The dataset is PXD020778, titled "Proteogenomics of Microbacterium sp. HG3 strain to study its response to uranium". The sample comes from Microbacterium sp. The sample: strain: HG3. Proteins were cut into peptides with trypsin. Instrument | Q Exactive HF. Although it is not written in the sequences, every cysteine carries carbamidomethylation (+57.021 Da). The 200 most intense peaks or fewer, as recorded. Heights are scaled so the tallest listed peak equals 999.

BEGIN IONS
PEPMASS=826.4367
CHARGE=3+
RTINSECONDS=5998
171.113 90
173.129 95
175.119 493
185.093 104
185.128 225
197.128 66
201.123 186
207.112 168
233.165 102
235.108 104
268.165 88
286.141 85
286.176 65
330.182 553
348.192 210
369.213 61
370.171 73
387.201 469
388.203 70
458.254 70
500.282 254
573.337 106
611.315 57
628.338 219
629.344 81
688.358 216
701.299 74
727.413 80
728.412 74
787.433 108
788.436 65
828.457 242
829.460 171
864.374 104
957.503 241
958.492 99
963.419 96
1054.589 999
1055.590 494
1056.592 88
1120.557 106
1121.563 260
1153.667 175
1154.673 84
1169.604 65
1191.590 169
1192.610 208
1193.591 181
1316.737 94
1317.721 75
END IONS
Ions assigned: y1 = 175.12 | y5 = 573.34 | y6 = 688.36 | y7 = 787.43 | y10 = 1054.59 | y11 = 1153.67 | y12 = 1316.74 | b2 = 201.12 | b3 = 348.19 | b3-18 = 330.18 | b5-18 = 500.28 | b7-18 = 628.34 | a2 = 173.13 | internal-LG = 171.11 | internal-VP = 197.13 | internal-SF-28 = 207.11 | internal-SF = 235.11 | internal-VPA = 268.17 | b7-18 M+1 = 629.34 | y7 M+1 = 788.44 | y10 M+1 = 1055.59 | y10 M+2 = 1056.59 | y11 M+1 = 1154.67
Top candidate: LSFLGAGTYNHYVPAVVDEVIGR, 90%
Modifications: none; Formula: C114H173N29O33; Theoretical neutral mass: 2476.2751 Da; Precursor error: +5.3 ppm; Explained intensity: 58%; Backbone bonds with an ion: 9 of 22; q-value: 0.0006; Order taken from the database: L1-S2, L4-H11, P14-V16, E19-G22
Probably co-isolated: ALTTALVDAGTTAVAYETVQLPDR (3+), giving b2 = 185.13 | b3 = 286.18 | y3 = 387.20 | y6 = 727.41 | y7 = 828.46 | y8 = 957.50